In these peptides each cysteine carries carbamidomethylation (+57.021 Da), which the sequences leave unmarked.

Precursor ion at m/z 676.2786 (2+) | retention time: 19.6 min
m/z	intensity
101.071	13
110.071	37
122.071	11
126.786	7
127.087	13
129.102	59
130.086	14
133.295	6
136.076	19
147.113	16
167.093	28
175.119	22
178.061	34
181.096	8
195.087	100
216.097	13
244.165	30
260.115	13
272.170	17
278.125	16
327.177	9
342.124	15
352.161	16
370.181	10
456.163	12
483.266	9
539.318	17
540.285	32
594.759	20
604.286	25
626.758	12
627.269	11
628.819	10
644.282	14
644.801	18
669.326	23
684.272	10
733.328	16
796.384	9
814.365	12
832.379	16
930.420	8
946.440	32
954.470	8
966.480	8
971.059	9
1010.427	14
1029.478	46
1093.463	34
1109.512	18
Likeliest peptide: GHM[Oxidation]NYEGPGM[Oxidation]AR, confident
Chemical formula: C54H82N18O19S2
Backbone bonds with an ion: 6 of 11
From protein: Serine/threonine-protein kinase WNK1 (WNK1, Q9H4A3)
Location: 2272-2283
Residues whose order the peaks leave open: G1-H2, G7-A11
Peak assignments:
y1	175.12
y6	604.29
y7	733.33
y9	1010.43
b2	195.09
b3	342.12
b4	456.16
y5-CH4SO	483.27
y6-CH4SO	540.29
y7-CH4SO	669.33
y9-CH4SO	946.44
b3-CH4SO	278.13
b6-CH4SO	684.27
a2	167.09
prec-CH4SO(2+)	644.28
H immonium	110.07
Y immonium	136.08

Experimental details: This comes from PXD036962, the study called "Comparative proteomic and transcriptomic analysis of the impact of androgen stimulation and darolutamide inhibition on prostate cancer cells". This one is from Homo sapiens. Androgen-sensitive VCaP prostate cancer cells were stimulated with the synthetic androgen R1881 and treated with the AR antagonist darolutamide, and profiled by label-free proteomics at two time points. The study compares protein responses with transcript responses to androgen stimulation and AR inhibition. Sample conditions: strain: VCaP; material: prostate cancer cell line. The protease used was trypsin. Run on Q Exactive Plus, fragmented with HCD.